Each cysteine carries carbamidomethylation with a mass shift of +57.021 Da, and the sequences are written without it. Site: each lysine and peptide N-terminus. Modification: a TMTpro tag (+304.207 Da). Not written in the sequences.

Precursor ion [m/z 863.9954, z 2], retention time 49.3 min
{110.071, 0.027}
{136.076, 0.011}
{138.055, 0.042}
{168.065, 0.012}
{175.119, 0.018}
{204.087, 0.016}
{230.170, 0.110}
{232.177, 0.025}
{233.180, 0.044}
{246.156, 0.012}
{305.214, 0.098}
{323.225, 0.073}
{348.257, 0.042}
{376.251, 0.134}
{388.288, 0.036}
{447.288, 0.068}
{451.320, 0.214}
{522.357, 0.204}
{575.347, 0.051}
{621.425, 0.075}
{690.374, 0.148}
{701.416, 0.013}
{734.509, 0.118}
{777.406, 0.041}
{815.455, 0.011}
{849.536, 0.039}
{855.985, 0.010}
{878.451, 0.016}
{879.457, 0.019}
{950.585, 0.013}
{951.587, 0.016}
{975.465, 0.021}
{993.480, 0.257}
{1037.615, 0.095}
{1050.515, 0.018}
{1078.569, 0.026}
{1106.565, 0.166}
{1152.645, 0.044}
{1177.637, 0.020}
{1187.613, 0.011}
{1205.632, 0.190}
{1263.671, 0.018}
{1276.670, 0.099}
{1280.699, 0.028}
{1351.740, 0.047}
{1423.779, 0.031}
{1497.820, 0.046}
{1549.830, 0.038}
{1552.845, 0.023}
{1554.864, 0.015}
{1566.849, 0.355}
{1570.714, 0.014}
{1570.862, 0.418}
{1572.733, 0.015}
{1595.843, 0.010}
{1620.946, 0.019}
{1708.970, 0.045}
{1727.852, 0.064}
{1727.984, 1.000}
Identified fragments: y1 (451.320), y2 (522.357), y3 (621.425), y4 (734.509), y5 (849.536), y6 (950.585), y7 (1037.615), y8 (1152.645), y9 (1280.699), y10 (1351.740), b1 (376.251), b2 (447.288), b3 (575.347), b4 (690.374), b5 (777.406), b6 (878.451), b7 (993.480), b8 (1106.565), b9 (1205.632), b10 (1276.670), y9-17 (1263.671), b7-18 (975.465), b9-18 (1187.613), a1 (348.257), a8 (1078.569), a9 (1177.637), tag ion (305.214), y6 isotope (951.587)
First choice: AAQDSTDLVAK
Estimated probability: 99%
Not ruled out: none
Mods: only the fixed ones
Chemical formula: C62[13C]14H129N15[15N]4O25
Error: +0.3 ppm
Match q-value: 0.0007
Taxon: Rattus norvegicus
Specificity: one end was not made by the enzyme
Order not fixed by the main ion series: none

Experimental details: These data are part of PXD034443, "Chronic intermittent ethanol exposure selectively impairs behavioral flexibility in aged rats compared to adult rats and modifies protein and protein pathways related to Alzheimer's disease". Organism of origin: Rattus norvegicus. The sample: material: hippocampus; time: young adult (8 weeks old at start); tmt mix: ethanol gavage and water gavage rats; fraction: 20. The peptides result from digestion with trypsin. The experiment used Q Exactive HF as its mass spectrometer.